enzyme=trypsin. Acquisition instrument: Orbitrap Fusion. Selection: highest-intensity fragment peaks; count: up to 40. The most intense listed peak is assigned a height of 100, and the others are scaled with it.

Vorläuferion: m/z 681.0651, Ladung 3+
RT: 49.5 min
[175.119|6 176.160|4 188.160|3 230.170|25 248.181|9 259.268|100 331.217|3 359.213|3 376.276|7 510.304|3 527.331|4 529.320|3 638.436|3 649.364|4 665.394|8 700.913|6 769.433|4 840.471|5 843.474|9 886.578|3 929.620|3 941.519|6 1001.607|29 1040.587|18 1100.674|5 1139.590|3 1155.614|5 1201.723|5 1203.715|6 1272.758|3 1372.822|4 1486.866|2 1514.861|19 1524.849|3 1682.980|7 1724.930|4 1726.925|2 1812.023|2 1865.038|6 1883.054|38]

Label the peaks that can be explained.
| m/z | ion |
|---|---|
| 175.119 | y1 |
| 230.170 | cleaved tag |
| 331.217 | a1 |
| 359.213 | b1 |
| 510.304 | y5-NH3 |
| 527.331 | y5 |
| 529.320 | b3 |
| 665.394 | b9 2+ |
| 700.913 | b10 2+ |
| 769.433 | y8 |
| 840.471 | y9 |
| 886.578 | b4 |
| 941.519 | y10 |
| 1001.607 | b5 |
| 1040.587 | y11 |
| 1100.674 | b6 |
| 1155.614 | y12 |
| 1201.723 | b7 |
| 1272.758 | b8 |
| 1486.866 | a11 |
| 1514.861 | b11 |
| 1682.980 | y15 |

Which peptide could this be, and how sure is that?
[TMT6plex]-EGLK[TMT6plex]N[Deamidated]VTAGANPVGVR
Posterior probability: 0.99

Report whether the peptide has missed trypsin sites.
1, after K4.